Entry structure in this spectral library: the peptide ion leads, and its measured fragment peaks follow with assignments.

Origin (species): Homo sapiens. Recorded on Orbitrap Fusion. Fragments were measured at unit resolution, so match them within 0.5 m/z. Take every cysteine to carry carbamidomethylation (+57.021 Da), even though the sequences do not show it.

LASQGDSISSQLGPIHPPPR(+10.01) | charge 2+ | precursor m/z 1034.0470
185.1(9) <y1 or b2>, 282.2(5) <y2>, 379.3(14) <y3>, 388.1(6), 458.3(6) <y4-H2O>, 475.4(7), 476.3(100) <y4>, 477.2(20) <y4 M+1>, 613.3(16) <y5>, 614.3(5) <y5 M+1>,
744.0(9), 823.4(12) <y7>, 824.5(6) <y7 M+1>, 834.7(5) <y16 2+>, 880.5(28) <y8>, 881.4(12) <y8 M+1>, 933.3(5), 942.1(9) <y18 2+ or b19 2+>, 978.0(5), 993.6(13) <y9>,
994.5(7) <y9 M+1>, 1025.3(7), 1026.1(7), 1121.6(7) <y10>, 1122.5(5) <y10 M+1>, 1208.6(13) <y11>, 1209.6(11) <y11 M+1>, 1295.6(35) <y12>, 1296.6(26) <y12 M+1>, 1297.6(9),
1408.7(6) <y13>, 1409.7(5) <y13 M+1>, 1495.7(7) <y14>, 1496.8(7) <y14 M+1>, 1564.7(5), 1591.7(10) <b16>, 1592.7(15), 1593.7(8), 1667.7(5) <y16>, 1668.7(7)
Probability: 0.99

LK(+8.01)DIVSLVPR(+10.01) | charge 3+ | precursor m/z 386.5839
120.2(12), 122.2(9), 137.2(30), 143.1(9), 167.1(12) <y1-H2O>, 173.2(30), 185.1(72) <y1>, 201.2(30), 219.1(10), 225.7(7),
229.1(8), 234.1(9), 250.2(13) <b2>, 252.5(30), 264.2(56) <y2-H2O>, 275.3(6), 280.2(13) <b5-H2O 2+>, 281.2(8), 282.2(100) <y2>, 283.2(7),
337.2(7) <a3>, 347.2(8) <b3-H2O>, 363.3(10) <y3-H2O>, 365.3(32) <b3>, 381.3(50) <y3>, 382.3(7) <y3 M+1>, 393.2(20), 417.3(9), 419.3(13), 436.3(7),
450.3(8) <a4>, 452.2(6), 464.3(6), 478.3(9) <b4>, 494.3(29) <y4>, 495.3(6) <y4 M+1>, 530.3(9), 580.5(5), 581.4(63) <y5>, 582.4(16) <y5 M+1>
Probability: 0.99

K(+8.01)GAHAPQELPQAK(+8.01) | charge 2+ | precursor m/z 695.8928
129.0(12), 137.1(54) <y1-H2O>, 155.1(17) <y1>, 185.0(9), 209.1(16) <y2-NH3>, 226.1(59) <y2>, 265.1(10) <b3>, 266.0(10), 297.1(16), 336.1(10) <y3-H2O>,
337.2(22) <y3-NH3>, 354.1(9) <y3>, 355.1(11), 384.1(9) <b4-H2O>, 402.2(32) <b4>, 414.3(14) <b8 2+>, 434.2(9) <y4-NH3>, 445.2(22) <a5>, 451.3(100) <y4>, 452.3(18) <y4 M+1>,
455.3(14) <b5-H2O>, 470.7(20) <b9 2+>, 473.3(48) <b5>, 474.2(11) <b5 M+1>, 519.5(12) <b10 2+>, 564.1(25) <y10 2+>, 583.4(17) <b11 2+>, 628.2(17), 634.3(10), 678.0(9),
686.9(17) <p-H2O 2+>, 764.4(11), 827.4(18) <b8>, 912.4(16) <a9>, 918.5(56) <y8>, 919.4(35) <y8 M+1>, 940.5(63) <b9>, 941.5(34) <b9 M+1>, 989.4(19) <y9>, 990.5(11) <y9 M+1>
Probability: 0.99

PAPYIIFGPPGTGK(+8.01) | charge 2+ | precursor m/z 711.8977
136.0(26) <imm Y>, 137.0(16), 141.1(40) <a2>, 155.1(16) <y1>, 159.0(12), 169.1(45) <b2>, 185.1(14), 199.2(28), 212.1(14) <y2>, 227.2(24),
233.1(75), 234.1(15), 252.1(12), 261.0(96), 262.0(17), 346.2(12), 374.2(68), 375.2(19), 401.1(15) <a4>, 428.2(14),
429.2(21) <b4>, 459.3(12), 467.2(22) <y5>, 487.3(15), 542.3(13) <b5>, 546.3(17) <y6-H2O>, 564.3(95) <y6>, 565.2(20) <y6 M+1>, 621.3(81) <y7>, 622.3(19) <y7 M+1>,
768.4(100) <y8>, 769.4(25) <y8 M+1>, 783.3(17), 881.4(69) <y9>, 882.4(28) <y9 M+1>, 994.6(47) <y10>, 995.5(22) <y10 M+1>, 1157.5(17) <y11>, 1254.6(19) <y12>, 1255.6(12) <y12 M+1>
Probability: 0.99

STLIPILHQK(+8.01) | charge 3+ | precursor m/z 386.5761
110.1(44) <imm H>, 116.1(100), 120.1(46), 136.1(11), 137.1(31) <y1-H2O>, 143.1(49), 155.1(19) <y1>, 161.0(43) <a2>, 171.1(15) <b2-H2O>, 175.1(14),
183.1(63), 187.1(44), 189.1(22) <b2>, 199.2(58), 201.1(39), 211.1(28), 215.1(17), 223.1(12), 249.1(12), 251.1(35),
265.1(24) <y2-H2O>, 266.1(60), 267.1(13), 283.1(26) <y2>, 284.1(36) <b3-H2O>, 324.2(12) <y5 2+ or y8 3+>, 356.2(12), 364.3(17), 372.3(42) <y6 2+>, 373.2(28),
379.2(23), 392.1(12), 420.2(45) <y3>, 433.2(14), 461.3(19), 533.3(53) <y4>, 534.3(11) <y4 M+1>, 543.3(30), 646.4(25) <y5>, 743.5(40) <y6>
Probability: 0.99